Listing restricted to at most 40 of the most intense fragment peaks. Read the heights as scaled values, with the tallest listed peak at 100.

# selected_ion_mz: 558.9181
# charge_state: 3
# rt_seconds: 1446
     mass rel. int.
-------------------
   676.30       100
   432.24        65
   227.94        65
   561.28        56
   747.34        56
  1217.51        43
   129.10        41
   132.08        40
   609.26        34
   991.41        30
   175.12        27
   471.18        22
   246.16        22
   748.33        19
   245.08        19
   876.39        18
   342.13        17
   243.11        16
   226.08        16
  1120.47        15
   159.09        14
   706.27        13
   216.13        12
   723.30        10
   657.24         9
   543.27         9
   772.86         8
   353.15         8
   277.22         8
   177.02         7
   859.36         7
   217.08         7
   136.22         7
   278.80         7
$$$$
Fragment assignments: y1 (175.12), y2 (246.16), y3 (432.24), y4 (561.28), y5 (676.30), y6 (747.34), y7 (876.39), y8 (991.41), y9 (1120.47), y10 (1217.51), y10^2+ (609.26), b2 (243.11), y4-H2O (543.27), y7-NH3 (859.36), b2-NH3 (226.08), SK internal (216.13), ED internal (245.08), PED internal (342.13), PEDE internal (471.18), PEDEAD internal (657.24), imm W (159.09)
Leading candidate: NQSKPEDEADEWAR (prob. 0.99)
Modified residues: none; Formula: C69H103N21O28; Monoisotopic mass: 1673.7281 Da; Precursor error: +2.6 ppm; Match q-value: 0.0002; Observed mass: 1673.732 Da

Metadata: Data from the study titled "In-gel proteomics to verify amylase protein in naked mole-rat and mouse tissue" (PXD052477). Species in the dataset: Mus musculus and Heterocephalus glaber. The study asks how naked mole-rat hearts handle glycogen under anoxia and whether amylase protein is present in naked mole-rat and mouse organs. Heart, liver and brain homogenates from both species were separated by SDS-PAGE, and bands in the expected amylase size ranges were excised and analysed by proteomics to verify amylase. Conditions of this sample: extract: in-gel tryptic digest. The proteins had been digested by trypsin. Acquisition: HCD on Orbitrap Exploris 480.